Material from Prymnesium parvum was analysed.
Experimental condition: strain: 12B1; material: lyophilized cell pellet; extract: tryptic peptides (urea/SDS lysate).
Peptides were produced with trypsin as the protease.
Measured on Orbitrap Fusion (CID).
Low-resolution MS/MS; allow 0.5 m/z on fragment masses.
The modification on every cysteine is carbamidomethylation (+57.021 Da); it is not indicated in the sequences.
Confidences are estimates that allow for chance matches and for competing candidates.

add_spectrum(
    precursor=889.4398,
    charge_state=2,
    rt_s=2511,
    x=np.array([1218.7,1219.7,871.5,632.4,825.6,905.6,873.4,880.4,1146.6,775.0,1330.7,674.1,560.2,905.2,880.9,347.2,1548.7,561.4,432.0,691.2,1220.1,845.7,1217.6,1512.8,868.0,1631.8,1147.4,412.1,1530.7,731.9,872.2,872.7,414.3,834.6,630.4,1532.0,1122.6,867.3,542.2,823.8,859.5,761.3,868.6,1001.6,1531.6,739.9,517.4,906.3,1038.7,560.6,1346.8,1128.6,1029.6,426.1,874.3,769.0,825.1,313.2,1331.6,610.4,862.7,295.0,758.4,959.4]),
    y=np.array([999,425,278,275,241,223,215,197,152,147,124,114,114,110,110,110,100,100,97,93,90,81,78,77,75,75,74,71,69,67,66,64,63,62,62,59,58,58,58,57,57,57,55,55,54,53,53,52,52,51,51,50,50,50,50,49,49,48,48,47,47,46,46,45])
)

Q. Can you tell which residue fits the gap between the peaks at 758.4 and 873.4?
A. With a residue mass of 115.0, aspartate (D) matches the gap of 115.0.

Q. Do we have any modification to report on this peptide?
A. No modification to report.

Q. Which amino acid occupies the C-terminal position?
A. Lysine (K)

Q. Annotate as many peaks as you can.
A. {"y3": 347.2, "b4-H2O": 414.3, "b4": 432.0, "b5-H2O": 542.2, "b5": 560.2, "y6": 632.4, "y13^2": 674.1, "b7": 758.4, "y15^2": 775.0, "y8": 834.6, "b8": 873.4, "b8 13C": 874.3, "parent-H2O^2": 880.4, "y9": 905.6, "b11-H2O": 1128.6, "b11": 1146.6, "b11 13C": 1147.4, "b12": 1217.6, "y12": 1218.7, "y12 13C": 1219.7, "b13": 1330.7, "b13 13C": 1331.6, "y13": 1346.8, "b15-H2O": 1512.8, "y15": 1548.7, "b16": 1631.8}

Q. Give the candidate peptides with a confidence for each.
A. TQSDKPTDASDALTVTK
Confidence in the match: 0.99

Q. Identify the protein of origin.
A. Nucleosome assembly protein (AB1Y20_002231, A0AB34JB57), residues 242 to 258.

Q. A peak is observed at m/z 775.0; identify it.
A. m/z 775.0 corresponds to y15^2, i.e. the last 15 residues (SDKPTDASDALTVTK), charge 2+.

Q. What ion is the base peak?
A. mz=1218.7; ion=y12; description=the last 12 residues (PTDASDALTVTK), charge 1+